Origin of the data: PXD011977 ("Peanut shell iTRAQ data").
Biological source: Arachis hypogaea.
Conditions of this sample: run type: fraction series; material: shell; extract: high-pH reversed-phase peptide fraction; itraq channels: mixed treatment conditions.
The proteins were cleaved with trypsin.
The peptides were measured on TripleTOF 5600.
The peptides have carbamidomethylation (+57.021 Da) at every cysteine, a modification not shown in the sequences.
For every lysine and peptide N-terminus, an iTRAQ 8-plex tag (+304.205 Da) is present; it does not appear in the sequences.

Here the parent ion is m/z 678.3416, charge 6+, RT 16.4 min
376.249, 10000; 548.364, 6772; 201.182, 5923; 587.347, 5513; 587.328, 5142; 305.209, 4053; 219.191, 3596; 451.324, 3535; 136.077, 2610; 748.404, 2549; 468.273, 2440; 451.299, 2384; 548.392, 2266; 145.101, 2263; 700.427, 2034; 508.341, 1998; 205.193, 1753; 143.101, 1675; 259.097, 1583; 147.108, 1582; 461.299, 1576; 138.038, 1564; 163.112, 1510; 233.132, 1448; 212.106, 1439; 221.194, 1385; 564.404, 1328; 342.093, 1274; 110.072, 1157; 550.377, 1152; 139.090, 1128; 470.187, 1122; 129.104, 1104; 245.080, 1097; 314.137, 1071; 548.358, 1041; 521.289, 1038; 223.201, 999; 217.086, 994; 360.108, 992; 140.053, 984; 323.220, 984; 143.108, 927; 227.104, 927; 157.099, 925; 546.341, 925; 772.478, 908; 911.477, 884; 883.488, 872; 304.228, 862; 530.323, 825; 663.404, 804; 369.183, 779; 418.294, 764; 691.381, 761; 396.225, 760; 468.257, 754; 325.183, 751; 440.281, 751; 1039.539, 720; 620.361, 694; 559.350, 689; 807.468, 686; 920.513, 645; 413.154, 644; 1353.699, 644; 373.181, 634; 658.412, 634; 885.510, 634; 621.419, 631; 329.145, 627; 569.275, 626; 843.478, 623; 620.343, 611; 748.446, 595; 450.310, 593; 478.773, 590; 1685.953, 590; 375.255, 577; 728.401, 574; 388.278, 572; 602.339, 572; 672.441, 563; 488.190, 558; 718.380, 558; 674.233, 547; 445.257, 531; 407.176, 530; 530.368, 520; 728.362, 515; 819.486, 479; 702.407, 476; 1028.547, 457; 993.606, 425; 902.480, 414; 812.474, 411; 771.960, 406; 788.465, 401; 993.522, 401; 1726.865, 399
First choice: APNLANAGPKPESSSVAQDDEDVDETGVDPK (confidence 0.90)
Molecular formula: C151[13C]21H278N45[15N]3O64 | Calculated mass: 4064.0590 Da | Precursor mass error: -13.0 ppm | Matched intensity: 27% | Bond coverage: 9 of 30 | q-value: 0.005 | Measured neutral mass: 4064.006 Da | Residues the ladder does not order: P2-N3, A5-N6, A7-K10, P11-T26, G27-V28
Fragment assignments:
| m/z | ion |
|---|---|
| 305.209 | whole tag |
| 376.249 | b1 |
| 396.225 | int PNLA |
| 451.324 | y1 |
| 548.364 | y2 |
| 559.350 | a3 |
| 587.347 | b3 |
| 663.404 | y3 |
| 700.427 | b4 |
| 771.960 | b10(2+) |
| 819.486 | y5 |
| 885.510 | b6 |